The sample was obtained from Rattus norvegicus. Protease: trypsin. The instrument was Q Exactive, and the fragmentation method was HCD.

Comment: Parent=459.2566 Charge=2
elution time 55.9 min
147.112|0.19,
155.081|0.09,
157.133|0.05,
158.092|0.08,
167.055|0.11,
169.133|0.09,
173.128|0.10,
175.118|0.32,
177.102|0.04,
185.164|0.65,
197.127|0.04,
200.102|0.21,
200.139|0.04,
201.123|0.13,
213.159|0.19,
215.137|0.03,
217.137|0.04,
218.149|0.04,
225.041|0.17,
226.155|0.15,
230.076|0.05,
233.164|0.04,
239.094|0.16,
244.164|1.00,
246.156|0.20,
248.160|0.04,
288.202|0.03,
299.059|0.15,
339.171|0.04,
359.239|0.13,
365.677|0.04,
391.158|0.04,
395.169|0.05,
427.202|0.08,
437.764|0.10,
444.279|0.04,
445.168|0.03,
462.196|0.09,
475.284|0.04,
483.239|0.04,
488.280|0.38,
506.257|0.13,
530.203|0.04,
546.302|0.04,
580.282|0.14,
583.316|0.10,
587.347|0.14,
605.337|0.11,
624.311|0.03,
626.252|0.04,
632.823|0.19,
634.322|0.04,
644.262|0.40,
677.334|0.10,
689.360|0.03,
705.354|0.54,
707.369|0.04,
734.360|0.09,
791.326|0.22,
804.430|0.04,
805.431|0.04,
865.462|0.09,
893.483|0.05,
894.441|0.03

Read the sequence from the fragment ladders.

The precursor has m/z 459.2566 and charge 2+, which gives a neutral mass of 916.499 Da.

y ions in order from the C-terminus, measured from water plus a proton (19.018):
y1 147.112: +128.094 = K
y2 244.164: +97.052 = P
y4 506.257: +262.093 = a gap that could be D + F, or M + M
y5 634.322: +128.065 = Q
y6 705.354: +71.032 = A
y7 804.430: +99.076 = V
Last y ion to whole peptide (MH+): 113.08 = L/I

Result: LVAQ[gap 262.093]PK, incomplete where a mass is shown. I and L are not distinguished.

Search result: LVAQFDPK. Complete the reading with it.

Gap 262.093 -> FD (262.095)
Calculated mass 916.502 Da; observed 916.499 Da.

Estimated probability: 99%
Fragment ions:
  244.164 y2
  185.164 a2
  705.354 y6
  213.159 b2
  147.112 y1
  226.155 y2-H2O
  506.257 y4
  462.196 int(AQFD)
  391.158 int(QFD)
  634.322 y5
  804.430 y7